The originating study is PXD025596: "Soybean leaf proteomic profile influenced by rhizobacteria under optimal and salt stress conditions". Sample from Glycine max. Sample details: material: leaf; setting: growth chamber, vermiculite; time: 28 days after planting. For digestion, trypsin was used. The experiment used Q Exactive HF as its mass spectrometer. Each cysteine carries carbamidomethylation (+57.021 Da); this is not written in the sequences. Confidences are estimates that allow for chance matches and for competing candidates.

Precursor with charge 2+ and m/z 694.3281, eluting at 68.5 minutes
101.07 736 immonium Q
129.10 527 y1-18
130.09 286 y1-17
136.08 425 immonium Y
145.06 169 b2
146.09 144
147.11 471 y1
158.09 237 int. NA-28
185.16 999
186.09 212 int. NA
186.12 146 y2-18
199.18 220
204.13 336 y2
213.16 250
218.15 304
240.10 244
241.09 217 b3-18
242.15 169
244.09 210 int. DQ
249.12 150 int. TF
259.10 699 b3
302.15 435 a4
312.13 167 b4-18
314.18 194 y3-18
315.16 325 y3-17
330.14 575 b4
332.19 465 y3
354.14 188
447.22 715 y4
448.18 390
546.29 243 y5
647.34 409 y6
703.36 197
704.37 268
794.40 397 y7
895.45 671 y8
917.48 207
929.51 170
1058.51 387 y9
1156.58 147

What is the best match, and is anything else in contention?
1. GSNAYTFTVDQGK (99%)

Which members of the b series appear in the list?
b2, b3 and b4.